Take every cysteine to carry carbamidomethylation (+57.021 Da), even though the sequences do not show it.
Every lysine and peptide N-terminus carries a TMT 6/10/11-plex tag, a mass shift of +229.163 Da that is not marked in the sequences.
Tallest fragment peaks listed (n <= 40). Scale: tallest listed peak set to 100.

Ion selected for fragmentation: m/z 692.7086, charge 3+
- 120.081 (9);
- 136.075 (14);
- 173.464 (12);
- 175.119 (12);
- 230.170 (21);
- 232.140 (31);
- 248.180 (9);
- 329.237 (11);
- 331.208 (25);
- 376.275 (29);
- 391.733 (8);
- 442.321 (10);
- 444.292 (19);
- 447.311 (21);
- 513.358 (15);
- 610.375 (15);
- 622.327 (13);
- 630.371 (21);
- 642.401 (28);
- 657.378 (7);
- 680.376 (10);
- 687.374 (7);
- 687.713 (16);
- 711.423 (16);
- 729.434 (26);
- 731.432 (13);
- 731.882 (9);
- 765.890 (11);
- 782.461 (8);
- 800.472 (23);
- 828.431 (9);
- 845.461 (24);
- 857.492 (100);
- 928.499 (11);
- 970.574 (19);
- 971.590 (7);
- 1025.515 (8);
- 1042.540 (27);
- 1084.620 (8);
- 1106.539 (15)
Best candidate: VLAESAGINM(+15.99)NTWIVGR
Reliability: 99%
Mods: oxidation on M10; Chemical formula: C88[13C]4H151N24[15N]O27S; Calculated monoisotopic mass: 2075.1037 Da; Intensity explained: 69%; Residues whose order the peaks leave open: N11-T12
Peak assignments: 175.119 = y1, 232.140 = y2, 331.208 = y3, 444.292 = y4, 630.371 = y5, 845.461 = y7, 1106.539 = y9, 329.237 = b1, 442.321 = b2, 513.358 = b3, 642.401 = b4, 729.434 = b5, 800.472 = b6, 857.492 = b7, 970.574 = b8, 1084.620 = b9, 828.431 = y7-NH3, 928.499 = y8-CH4SO, 1042.540 = y9-CH4SO, 711.423 = b5-H2O, 782.461 = b6-H2O, 230.170 = whole tag

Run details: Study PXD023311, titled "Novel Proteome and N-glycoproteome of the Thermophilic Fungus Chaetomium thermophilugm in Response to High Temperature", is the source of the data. In terms of species, the sample is from Thermochaetoides thermophila. Sample details: strain: CGMCC 3.17990; material: mycelium; medium: CCM medium; time: 3 days growth; temperature: 30, 50 and 55 °C mixed in one TMT set; fraction: 1. For digestion, trypsin was used. MS/MS on Q Exactive Plus, fragmentation by HCD.